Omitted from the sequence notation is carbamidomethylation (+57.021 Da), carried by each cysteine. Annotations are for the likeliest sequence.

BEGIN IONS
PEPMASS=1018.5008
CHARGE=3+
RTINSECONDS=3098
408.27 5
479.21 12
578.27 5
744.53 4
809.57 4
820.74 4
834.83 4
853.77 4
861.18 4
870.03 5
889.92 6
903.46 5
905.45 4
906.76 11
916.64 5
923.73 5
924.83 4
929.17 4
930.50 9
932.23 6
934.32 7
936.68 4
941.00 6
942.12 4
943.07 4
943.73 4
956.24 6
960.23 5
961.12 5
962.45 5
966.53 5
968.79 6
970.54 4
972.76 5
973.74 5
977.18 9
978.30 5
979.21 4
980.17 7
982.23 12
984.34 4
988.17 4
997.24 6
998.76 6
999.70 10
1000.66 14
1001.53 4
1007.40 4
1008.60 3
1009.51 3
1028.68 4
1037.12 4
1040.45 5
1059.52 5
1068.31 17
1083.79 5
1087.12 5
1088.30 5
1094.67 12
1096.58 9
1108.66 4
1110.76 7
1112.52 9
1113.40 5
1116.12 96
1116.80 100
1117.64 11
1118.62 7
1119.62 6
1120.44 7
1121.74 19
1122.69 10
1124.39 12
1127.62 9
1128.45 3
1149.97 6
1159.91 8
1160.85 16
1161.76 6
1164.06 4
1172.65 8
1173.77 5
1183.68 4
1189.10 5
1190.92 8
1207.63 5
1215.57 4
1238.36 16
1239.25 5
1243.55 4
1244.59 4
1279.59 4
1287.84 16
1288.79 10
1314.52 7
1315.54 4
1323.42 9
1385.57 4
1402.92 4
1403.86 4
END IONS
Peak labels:
408.27	y3 +CTK
479.21	y4 +A
906.76	y8
1094.67	y10 +ST
1207.63	y11 +L
1059.52	b10
1243.55	b12 +IA
1238.36	b24^2
1287.84	b25^2 +V
1323.42	b26^2 +A
First choice: TEDSGLQTQVIAAATQCALSTSQLVACTK isolated at M+1
Match confidence: highly likely
Next best: none close
Modifications: only the fixed ones | Calculated monoisotopic mass: 3051.4853 Da | Species: Equus caballus | Stretches of unproven order: T1-V10, I11-A12, A13-A18, S20-T21, S22-L24, C27-K29

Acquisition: The sample under study is from Equus caballus. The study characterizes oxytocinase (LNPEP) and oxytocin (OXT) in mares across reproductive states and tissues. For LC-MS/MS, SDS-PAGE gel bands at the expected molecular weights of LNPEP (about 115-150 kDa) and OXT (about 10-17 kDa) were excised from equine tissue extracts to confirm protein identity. Digestion: trypsin. Data acquired on Orbitrap Fusion. Fragment tolerance: 0.5 m/z.